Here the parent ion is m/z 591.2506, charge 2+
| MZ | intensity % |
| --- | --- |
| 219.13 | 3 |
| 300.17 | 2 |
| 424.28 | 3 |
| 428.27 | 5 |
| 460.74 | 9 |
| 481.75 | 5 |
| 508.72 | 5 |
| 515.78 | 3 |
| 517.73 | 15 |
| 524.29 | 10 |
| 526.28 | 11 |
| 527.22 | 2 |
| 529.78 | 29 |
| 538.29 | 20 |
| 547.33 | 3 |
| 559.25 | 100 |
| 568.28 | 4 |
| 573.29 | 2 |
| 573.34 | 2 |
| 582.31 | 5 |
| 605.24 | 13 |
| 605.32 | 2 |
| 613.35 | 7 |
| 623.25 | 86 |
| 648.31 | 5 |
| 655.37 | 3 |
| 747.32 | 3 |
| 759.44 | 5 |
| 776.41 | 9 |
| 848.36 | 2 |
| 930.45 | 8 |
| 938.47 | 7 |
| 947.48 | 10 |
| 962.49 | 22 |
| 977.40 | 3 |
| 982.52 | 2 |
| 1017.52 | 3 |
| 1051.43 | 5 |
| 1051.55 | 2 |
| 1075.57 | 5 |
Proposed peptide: GEFTGMPEQW (confidence 90%)
Mods: none
Formula: C53H72N12O17S
Precursor mass error: +0.6 ppm
Matched intensity: 47%
Backbone bonds with an ion: 4 of 9
Precursor neutral mass: 1180.487 Da
Fragment assignments: y4 at 559.25; b6-H2O at 605.24; b6 at 623.25; y6 at 747.32; y7 at 848.36; b9 at 977.40
Another precursor seems to contribute: KLANWYWLS/2 at m/z 590.81, with y2 at 219.13; y4 at 568.28; b5 at 613.35; b6 at 776.41; b7 at 962.49; b8 at 1075.57

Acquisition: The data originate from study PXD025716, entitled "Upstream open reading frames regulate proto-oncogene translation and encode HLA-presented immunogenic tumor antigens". Material from Homo sapiens was analysed. Sample details: material: CD34-enriched hematopoietic progenitor cells from mobilized blood; clinical group: benign (no hematological malignancy); extract: HLA class I peptides (W6/32 immunoaffinity); method: nano-LC-MS/MS, Orbitrap Fusion Lumos, CID, positive. No digest: the peptides were measured without adding a protease. The experiment used CID for fragmentation.